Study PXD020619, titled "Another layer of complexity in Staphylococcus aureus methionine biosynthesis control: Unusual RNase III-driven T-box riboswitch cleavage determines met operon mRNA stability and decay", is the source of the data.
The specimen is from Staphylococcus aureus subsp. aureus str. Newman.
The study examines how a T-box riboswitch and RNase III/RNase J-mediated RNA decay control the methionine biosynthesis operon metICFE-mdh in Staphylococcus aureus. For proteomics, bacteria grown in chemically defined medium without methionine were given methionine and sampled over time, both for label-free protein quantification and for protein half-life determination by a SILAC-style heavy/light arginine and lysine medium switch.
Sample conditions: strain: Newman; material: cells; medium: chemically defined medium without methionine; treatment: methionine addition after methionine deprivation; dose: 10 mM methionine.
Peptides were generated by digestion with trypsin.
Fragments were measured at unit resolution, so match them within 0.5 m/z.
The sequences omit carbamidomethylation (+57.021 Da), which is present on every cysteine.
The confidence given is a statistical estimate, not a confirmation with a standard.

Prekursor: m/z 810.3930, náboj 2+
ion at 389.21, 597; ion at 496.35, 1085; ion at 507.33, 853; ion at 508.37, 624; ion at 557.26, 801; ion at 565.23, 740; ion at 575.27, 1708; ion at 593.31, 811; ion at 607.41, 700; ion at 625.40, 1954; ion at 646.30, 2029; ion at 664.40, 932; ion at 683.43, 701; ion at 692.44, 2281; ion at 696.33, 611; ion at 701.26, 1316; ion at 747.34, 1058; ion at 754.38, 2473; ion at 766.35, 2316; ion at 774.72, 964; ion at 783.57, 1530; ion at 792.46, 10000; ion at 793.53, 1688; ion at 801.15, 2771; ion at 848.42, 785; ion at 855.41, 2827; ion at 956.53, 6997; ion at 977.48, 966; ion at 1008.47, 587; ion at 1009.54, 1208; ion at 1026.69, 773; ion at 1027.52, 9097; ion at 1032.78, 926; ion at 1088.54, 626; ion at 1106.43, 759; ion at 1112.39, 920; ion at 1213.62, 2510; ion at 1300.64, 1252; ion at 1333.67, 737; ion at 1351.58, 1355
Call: FATSWATTEENLNK(+8)
Confidence: 99%
Chemical formula: C65[13C]6H106N16[15N]2O25 | Mass error: -0.2 ppm | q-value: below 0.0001 | Protein: Aromatic amino acid beta-eliminating lyase (NWMN_1228, A0A0H3K8H1)
Fragment ions: {"y4": 496.35, "y5": 625.40, "y6": 754.38, "y7": 855.41, "y8": 956.53, "y9": 1027.52, "y10": 1213.62, "y11": 1300.64, "b5": 593.31, "b6": 664.40, "b12": 1351.58, "y9-H2O": 1009.54, "y12-H2O++": 692.44, "b4-H2O": 389.21, "b5-H2O": 575.27, "b6-H2O": 646.30, "b7-H2O": 747.34, "b8-H2O": 848.42, "b9-H2O": 977.48, "b10-H2O": 1106.43, "b12-H2O": 1333.67, "a5": 565.23}